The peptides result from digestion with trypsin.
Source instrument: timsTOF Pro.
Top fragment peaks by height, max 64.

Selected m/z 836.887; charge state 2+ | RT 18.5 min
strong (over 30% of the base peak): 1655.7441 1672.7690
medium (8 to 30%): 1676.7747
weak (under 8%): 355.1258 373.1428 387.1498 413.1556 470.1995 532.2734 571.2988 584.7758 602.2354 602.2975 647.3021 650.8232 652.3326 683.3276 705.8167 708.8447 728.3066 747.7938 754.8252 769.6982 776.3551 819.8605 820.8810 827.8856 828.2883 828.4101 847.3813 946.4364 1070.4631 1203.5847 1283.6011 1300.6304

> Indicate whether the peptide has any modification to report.
Nope.

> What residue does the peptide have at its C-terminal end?
That is lysine (K).

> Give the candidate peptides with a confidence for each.
QEDPKEVAEDANEAK
Certainty: 99%

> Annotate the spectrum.
y5+	532.2734
y6+	647.3021
y7+	776.3551
y8+	847.3813
y9+	946.4364
y11+	1203.5847
y11++	602.2975
y12+	1300.6304
y12++	650.8232
b3+	373.1428
b13++	728.3066
y12-NH3+	1283.6011
b3-H2O+	355.1258
b14-H2O++	754.8252
parent-H2O++	827.8856
parent+	1672.7690

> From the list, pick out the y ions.
y5, y6, y7, y8, y9, y11 and y12.

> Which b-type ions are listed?
b3 and b13.